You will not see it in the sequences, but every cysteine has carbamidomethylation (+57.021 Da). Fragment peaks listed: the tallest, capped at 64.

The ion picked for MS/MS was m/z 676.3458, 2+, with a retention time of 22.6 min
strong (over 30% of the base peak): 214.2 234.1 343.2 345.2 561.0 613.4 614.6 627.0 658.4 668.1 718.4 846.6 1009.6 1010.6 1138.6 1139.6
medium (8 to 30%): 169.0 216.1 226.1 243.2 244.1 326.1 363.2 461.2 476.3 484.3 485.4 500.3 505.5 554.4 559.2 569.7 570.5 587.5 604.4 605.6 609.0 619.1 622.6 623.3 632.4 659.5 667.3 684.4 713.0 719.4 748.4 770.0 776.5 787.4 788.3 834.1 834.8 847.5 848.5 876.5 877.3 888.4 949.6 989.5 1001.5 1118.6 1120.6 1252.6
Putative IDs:
- VNEYKNQIESK 99%
Monoisotopic mass: 1350.6779 Da | Precursor mass error: -0.7 ppm | Bonds covered: 9 of 10 | Order not fixed by the main ion series: S10-K11
What each peak is: 214.2 -> b2 | 216.1 -> y2-H2O | 234.1 -> y2 | 326.1 -> b3-NH3 | 343.2 -> b3 | 345.2 -> y3-H2O | 363.2 -> y3 | 476.3 -> y4 | 505.5 -> y8(2+) | 604.4 -> y5 | 627.0 -> y10(2+) | 667.3 -> parent-H2O(2+) | 718.4 -> y6 | 719.4 -> y6 iso1 | 748.4 -> b6 | 846.6 -> y7 | 847.5 -> y7 iso1 | 876.5 -> b7 | 877.3 -> b7 iso1 | 989.5 -> b8 | 1009.6 -> y8 | 1010.6 -> y8 iso1 | 1118.6 -> b9 | 1120.6 -> y9-H2O | 1138.6 -> y9 | 1139.6 -> y9 iso1 | 1252.6 -> y10

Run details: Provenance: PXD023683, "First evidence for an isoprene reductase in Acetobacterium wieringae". Enzymatic digestion was performed using trypsin. Mass spectrometer Orbitrap Fusion Lumos, fragmentation HCD. Expect fragment mass errors of up to 0.5 m/z.